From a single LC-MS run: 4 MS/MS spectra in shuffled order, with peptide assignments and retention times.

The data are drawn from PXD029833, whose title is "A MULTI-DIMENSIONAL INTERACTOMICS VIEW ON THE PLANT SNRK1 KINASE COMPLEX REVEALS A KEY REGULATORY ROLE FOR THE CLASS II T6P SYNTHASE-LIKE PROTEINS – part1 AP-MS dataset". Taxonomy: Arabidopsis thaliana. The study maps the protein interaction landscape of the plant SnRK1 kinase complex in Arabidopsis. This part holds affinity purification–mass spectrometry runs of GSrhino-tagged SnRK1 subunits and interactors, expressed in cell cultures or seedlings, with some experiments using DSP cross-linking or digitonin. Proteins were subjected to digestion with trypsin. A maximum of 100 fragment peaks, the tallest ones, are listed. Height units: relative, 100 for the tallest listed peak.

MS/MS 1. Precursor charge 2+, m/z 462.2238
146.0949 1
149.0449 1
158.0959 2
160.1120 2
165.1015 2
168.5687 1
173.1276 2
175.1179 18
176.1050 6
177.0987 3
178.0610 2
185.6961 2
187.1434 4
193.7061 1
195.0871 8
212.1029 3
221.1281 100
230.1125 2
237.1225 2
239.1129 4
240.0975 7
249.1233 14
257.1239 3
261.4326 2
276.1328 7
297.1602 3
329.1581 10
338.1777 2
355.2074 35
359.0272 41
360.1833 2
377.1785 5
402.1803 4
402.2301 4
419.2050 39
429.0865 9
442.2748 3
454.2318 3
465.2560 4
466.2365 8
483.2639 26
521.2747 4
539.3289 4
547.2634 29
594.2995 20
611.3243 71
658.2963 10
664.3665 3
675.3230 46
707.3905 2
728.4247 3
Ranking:
1. TFQQPM[Oxidation]R (prob. 90%)
Peaks accounted for: y1 175.1179; a2 221.1281; b2 249.1233; internal QQ 257.1239; internal FQ 276.1328; y3-CH4SO 355.2074; b3 377.1785; y3-NH3 402.1803; y3 419.2050; y4-CH4SO 483.2639; y4 547.2634; y5-CH4SO 611.3243; y5-NH3 658.2963; y5 675.3230
Recorded at 29.4 min

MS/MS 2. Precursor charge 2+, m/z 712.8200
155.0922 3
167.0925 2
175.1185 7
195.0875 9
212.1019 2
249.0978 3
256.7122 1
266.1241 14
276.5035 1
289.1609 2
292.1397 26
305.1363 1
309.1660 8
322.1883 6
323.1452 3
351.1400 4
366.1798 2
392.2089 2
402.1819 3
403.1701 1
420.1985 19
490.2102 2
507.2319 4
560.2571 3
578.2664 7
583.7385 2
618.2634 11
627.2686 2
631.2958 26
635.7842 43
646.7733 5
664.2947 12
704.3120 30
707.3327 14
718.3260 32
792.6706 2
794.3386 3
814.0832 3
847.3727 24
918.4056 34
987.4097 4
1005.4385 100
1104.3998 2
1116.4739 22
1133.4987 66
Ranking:
1. PGHQSAESPNMNR (prob. 99%)
Peaks accounted for: internal GH-CO 167.0925; y1 175.1185; internal GH 195.0875; internal PN 212.1019; internal HQ 266.1241; y2 289.1609; b3 292.1397; internal GHQ 323.1452; b4-H2O 402.1819; b4-NH3 403.1701; b4 420.1985; b5-NH3 490.2102; b5 507.2319; b6-H2O 560.2571; b6 578.2664; y11-NH3^2+ 627.2686; y5 631.2958; y11^2+ 635.7842; y12^2+ 664.2947; parent-NH3^2+ 704.3120; y6 718.3260; b8 794.3386; y7 847.3727; y8 918.4056; b10 1005.4385; y10-NH3 1116.4739; y10 1133.4987
Recorded at 27.2 min

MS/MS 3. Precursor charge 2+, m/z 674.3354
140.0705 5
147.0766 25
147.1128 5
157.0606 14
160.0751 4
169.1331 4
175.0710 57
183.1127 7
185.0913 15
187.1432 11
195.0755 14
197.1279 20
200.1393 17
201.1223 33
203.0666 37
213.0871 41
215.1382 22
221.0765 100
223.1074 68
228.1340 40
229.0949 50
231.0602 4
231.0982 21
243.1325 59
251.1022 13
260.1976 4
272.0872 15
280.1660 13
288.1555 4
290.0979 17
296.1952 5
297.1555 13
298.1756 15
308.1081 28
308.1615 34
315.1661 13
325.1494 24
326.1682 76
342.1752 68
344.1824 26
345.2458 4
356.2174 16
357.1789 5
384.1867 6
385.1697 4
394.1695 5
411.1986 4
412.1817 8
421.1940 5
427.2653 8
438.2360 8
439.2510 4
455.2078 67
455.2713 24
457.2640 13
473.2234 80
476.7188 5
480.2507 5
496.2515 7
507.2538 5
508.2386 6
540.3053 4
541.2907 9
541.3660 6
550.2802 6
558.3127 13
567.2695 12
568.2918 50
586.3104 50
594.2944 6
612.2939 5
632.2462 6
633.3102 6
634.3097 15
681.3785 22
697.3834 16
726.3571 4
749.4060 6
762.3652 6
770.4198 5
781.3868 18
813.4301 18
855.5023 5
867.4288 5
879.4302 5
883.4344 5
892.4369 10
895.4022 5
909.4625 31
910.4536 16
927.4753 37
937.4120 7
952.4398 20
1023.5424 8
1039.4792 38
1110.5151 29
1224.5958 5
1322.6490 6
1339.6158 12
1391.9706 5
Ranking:
1. ETIEILNNLSSD (prob. 99%)
Peaks accounted for: internal SS-CO 147.0766; internal SS-H2O 157.0606; internal SS 175.0710; internal LS-H2O 183.1127; internal TI-CO 187.1432; internal TI-H2O 197.1279; internal LN-CO 200.1393; internal LS 201.1223; y2-H2O 203.0666; b2-H2O 213.0871; internal TI 215.1382; y2 221.0765; internal LN 228.1340; internal NN 229.0949; b2 231.0982; internal IE 243.1325; internal LSS 288.1555; y3-H2O 290.0979; internal NLS-H2O 297.1555; y3 308.1081; internal NLS 315.1661; b3-H2O 326.1682; internal LNN 342.1752; b3 344.1824; internal IEI 356.2174; y4 421.1940; b4-H2O 455.2078; internal TIEI 457.2640; b4 473.2234; a5 558.3127; b5-H2O 568.2918; b5 586.3104; y6-NH3 632.2462; b6-H2O 681.3785; y7 762.3652; b7 813.4301; b8-H2O 909.4625; b8-NH3 910.4536; b8 927.4753; b9-NH3 1023.5424
Recorded at 43.8 min

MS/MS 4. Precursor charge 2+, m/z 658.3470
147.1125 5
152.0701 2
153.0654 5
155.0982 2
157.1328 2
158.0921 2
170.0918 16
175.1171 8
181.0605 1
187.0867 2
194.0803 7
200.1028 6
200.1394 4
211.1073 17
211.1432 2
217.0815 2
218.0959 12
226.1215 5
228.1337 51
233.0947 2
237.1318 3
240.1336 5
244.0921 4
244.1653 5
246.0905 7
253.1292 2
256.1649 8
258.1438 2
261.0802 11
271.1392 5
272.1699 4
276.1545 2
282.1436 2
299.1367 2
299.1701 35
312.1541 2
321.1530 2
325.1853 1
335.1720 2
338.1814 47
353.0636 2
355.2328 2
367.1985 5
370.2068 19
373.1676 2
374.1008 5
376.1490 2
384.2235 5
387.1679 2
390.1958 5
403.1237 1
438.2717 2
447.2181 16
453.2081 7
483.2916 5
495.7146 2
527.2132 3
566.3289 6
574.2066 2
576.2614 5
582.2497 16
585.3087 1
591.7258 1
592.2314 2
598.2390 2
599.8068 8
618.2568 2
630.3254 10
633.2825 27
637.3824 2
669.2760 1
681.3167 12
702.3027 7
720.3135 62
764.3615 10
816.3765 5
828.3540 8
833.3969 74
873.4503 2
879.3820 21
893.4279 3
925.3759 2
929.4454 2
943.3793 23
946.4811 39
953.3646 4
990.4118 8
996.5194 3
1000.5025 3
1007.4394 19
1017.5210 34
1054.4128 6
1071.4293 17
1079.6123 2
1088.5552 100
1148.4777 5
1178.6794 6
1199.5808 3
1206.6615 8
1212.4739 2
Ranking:
1. VQAAILSGEGNEK (prob. 99%)
Peaks accounted for: y1 147.1125; internal QA 200.1028; a2 200.1394; b2-NH3 211.1073; b2 228.1337; internal NE 244.0921; internal AAI 256.1649; y2-H2O 258.1438; internal QAA 271.1392; y2 276.1545; b3-NH3 282.1436; b3 299.1701; b4 370.2068; y3-NH3 373.1676; internal QAAI 384.2235; y3 390.1958; y4 447.2181; b5 483.2916; y5 576.2614; y12-H2O^2+ 599.8068; y6 633.2825; y7-H2O 702.3027; y7 720.3135; y8-NH3 816.3765; y8 833.3969; y9 946.4811; y10 1017.5210; y11 1088.5552; y12-NH3 1199.5808
Recorded at 35.0 min